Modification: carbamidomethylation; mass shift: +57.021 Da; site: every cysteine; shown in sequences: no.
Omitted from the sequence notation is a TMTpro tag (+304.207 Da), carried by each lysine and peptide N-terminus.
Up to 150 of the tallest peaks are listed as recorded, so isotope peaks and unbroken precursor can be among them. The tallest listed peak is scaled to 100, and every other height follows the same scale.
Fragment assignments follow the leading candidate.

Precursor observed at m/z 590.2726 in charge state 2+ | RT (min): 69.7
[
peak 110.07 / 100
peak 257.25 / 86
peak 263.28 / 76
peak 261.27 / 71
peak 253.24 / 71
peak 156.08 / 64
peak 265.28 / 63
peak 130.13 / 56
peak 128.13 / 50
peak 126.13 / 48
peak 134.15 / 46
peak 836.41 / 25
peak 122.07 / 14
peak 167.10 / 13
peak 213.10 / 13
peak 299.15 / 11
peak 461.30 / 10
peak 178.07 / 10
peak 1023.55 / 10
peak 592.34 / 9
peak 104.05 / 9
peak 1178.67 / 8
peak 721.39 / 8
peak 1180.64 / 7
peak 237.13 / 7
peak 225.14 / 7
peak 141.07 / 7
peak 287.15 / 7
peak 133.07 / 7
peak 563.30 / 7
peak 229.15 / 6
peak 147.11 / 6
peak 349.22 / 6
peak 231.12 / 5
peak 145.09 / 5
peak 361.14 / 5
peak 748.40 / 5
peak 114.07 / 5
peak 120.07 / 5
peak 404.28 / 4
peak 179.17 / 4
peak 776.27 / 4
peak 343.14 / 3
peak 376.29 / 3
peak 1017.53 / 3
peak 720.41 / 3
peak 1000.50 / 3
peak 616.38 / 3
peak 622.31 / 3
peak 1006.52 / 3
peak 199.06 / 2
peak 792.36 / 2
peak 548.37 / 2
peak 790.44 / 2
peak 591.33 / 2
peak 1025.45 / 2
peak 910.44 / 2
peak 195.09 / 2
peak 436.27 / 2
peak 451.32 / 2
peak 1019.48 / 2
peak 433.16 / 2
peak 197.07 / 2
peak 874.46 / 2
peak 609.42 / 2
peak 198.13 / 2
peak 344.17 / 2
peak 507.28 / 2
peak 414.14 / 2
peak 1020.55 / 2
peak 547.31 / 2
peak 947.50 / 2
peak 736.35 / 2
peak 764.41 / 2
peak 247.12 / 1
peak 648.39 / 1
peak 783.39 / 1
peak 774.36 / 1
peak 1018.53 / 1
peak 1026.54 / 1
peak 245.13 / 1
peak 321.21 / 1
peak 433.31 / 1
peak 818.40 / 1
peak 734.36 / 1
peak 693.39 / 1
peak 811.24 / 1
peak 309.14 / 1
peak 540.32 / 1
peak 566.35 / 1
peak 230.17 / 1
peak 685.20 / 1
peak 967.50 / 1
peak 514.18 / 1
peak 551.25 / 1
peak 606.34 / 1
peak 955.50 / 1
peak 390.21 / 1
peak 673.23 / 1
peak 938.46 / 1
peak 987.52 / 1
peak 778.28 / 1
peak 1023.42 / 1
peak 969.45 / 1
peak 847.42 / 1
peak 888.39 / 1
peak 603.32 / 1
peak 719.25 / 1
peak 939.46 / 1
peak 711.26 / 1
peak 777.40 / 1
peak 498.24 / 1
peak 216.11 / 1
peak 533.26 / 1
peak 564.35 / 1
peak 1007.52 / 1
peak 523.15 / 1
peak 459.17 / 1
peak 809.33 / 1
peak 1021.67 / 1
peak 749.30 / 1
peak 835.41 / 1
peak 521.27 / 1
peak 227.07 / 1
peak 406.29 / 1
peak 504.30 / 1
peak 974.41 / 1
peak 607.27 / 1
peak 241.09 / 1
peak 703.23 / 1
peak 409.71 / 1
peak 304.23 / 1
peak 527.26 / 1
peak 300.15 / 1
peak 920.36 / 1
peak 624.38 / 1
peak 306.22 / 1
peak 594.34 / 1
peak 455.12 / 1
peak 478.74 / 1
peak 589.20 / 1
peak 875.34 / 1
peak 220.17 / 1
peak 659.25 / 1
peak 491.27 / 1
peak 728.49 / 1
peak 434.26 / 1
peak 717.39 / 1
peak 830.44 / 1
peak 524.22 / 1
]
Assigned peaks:
mz,ion
156.08,y1 +H
213.10,y2 +G
459.17,y4 +DM
719.25,y6 +ME
776.27,y7 +G
404.28,b1 +V
461.30,b2 +G
592.34,b3 +M
721.39,b4 +E
836.41,b5 +D
195.09,y2-H2O
818.40,b5-H2O
376.29,a1
433.31,a2
564.35,a3
693.39,a4
104.05,imm M
110.07,imm H
126.13,reporter
128.13,reporter
130.13,reporter
134.15,reporter
First choice: VGMEDMGH
Probability: 99%
Also possible: -
Modified residues: only the fixed ones | Elemental formula: C42[13C]7H79N11[15N]2O16S2 | Monoisotopic mass: 1178.5385 Da | Mass error: -6.6 ppm | Source protein: Tubulointerstitial nephritis antigen-like (Tinagl1, G3H1W4) | Location: 458-465 | Neutral mass: 1178.531 Da

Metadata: The analysed material came from Cricetulus griseus. Digestion enzyme: trypsin. MS used: timsTOF Pro.